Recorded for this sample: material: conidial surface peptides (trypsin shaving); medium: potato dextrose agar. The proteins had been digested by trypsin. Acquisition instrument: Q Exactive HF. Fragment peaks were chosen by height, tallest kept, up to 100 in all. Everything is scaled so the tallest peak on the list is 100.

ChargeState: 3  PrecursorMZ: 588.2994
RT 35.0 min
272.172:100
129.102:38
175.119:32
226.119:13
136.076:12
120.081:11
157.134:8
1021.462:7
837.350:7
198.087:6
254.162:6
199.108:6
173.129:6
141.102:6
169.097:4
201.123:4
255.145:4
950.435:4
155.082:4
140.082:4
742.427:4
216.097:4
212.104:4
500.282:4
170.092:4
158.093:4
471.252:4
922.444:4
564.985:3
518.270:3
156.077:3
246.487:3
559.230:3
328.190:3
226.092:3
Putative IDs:
- GGTAGPHGSDIANKLDPR (prob. 45%)
- GGTAGPHGSDLANKLDPR (prob. 45%)
Neutral mass: 1761.876 Da
Peak identities for the leading candidate:
272.172: y2
175.119: y1
226.119: AGP internal
1021.462: b12
837.350: b10
198.087: b3-H2O
254.162: y2-H2O
255.145: y2-NH3
950.435: b11
155.082: GP internal
742.427: y6
216.097: b3
500.282: y4
158.093: y1-NH3
922.444: a11